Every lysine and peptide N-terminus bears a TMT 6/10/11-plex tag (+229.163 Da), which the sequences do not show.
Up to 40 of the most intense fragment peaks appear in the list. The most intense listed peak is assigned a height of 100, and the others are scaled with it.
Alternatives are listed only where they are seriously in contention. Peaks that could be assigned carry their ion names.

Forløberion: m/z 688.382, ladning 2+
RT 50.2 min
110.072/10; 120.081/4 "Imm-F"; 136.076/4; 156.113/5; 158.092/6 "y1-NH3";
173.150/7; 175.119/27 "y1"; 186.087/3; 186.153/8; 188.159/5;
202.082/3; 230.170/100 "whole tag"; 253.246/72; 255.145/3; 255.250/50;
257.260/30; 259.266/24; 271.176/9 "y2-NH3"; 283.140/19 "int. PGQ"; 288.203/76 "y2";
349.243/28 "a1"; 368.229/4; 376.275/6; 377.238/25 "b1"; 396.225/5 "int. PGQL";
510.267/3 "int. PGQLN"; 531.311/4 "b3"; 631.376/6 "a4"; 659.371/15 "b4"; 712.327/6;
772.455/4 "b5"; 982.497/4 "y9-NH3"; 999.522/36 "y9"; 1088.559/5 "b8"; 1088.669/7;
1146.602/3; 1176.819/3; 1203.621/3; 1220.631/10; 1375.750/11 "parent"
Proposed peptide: FPGQLNSDLR
Certainty: 0.99
Next best: none close
Modified residues: only the fixed ones

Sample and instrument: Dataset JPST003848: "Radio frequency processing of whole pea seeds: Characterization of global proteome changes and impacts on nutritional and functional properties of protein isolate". Biological source: Lathyrus oleraceus subsp. oleraceus. The protease used was trypsin. Recorded on Q Exactive.